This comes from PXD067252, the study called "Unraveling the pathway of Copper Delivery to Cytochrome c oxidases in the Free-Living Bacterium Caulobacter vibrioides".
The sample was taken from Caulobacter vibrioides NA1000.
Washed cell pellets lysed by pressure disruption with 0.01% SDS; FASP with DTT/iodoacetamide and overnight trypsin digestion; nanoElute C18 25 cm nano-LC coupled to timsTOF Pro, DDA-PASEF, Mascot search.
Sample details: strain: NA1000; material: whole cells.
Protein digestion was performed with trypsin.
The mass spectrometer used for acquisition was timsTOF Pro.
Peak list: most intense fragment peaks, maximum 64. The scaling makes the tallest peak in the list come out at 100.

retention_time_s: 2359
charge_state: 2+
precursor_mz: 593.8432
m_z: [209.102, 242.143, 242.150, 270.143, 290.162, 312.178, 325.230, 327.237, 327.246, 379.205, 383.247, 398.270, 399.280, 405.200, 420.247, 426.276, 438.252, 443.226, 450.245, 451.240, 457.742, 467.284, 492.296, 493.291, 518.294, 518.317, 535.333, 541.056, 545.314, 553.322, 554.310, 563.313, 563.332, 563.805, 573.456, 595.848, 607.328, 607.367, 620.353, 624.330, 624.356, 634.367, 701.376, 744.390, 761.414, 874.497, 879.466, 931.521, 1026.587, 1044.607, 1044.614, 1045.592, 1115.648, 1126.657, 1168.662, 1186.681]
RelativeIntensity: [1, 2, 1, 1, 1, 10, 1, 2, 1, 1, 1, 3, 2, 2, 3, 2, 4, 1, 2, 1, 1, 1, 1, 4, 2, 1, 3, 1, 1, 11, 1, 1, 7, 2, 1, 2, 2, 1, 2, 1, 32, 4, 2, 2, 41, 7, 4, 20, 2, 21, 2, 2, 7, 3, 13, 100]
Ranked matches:
#1 AALGLHALQHR, very high, 99%
Modifications: none; Elemental formula: C52H87N19O13; Theoretical neutral mass: 1185.6731 Da; Share of listed intensity explained: 79%; Protein match: Amidophosphoribosyltransferase (purF, A0A0H3C8U0); Residues: 43-53; Protein's organism: Caulobacter vibrioides; Measured neutral mass: 1185.672 Da; Peptide ends: one end was not made by the enzyme; Order taken from the database: L8-Q9, H10-R11
Matched peaks:
209.102	int HA
242.150	int LQ
312.178	y2
426.276	b5
438.252	b9^2
450.245	int HALQ
535.333	a6
545.314	b6-18
553.322	y4
563.332	b6
607.328	y5-17
624.356	y5
634.367	b7
744.390	y6-17
761.414	y6
874.497	y7
931.521	y8
1044.607	y9
1115.648	y10
1186.681	prec